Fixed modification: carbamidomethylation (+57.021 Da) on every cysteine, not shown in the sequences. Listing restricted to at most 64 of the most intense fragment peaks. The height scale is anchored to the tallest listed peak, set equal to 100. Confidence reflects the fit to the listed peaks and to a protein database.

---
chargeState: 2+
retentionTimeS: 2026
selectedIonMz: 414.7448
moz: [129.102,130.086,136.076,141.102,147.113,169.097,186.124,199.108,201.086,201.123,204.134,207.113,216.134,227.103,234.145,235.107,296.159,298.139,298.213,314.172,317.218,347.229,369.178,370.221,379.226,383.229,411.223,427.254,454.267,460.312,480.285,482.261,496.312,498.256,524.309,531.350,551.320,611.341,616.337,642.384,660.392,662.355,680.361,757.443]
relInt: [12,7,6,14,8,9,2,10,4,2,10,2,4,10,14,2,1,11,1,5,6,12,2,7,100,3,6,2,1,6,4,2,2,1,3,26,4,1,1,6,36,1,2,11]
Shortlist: {"APEAILSK": "almost certain"}
Error: -0.3 ppm; Explained intensity: 88%; Bond coverage: 7 of 7; Protein: Prolactin (PRL, P01236); Position in protein: 136-143; Observed mass: 827.475 Da; Order taken from the database: none
Explained peaks: [(129.102, "y1-18"), (130.086, "y1-17"), (141.102, "a2"), (147.113, "y1"), (169.097, "b2"), (199.108, "internal PE-28"), (201.086, "internal EA"), (201.123, "internal LS"), (216.134, "y2-18"), (227.103, "internal PE"), (234.145, "y2"), (296.159, "internal EAI-18"), (298.139, "b3"), (298.213, "internal AIL"), (314.172, "internal EAI"), (347.229, "y3"), (369.178, "b4"), (370.221, "y7-18(2+)"), (379.226, "y7(2+)"), (411.223, "internal PEAI"), (427.254, "internal EAIL"), (454.267, "a5"), (460.312, "y4"), (482.261, "b5"), (524.309, "internal PEAIL"), (531.350, "y5"), (611.341, "internal PEAILS"), (642.384, "y6-18"), (660.392, "y6"), (757.443, "y7")]

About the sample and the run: The sample material stems from Homo sapiens. Fragmentation method: HCD.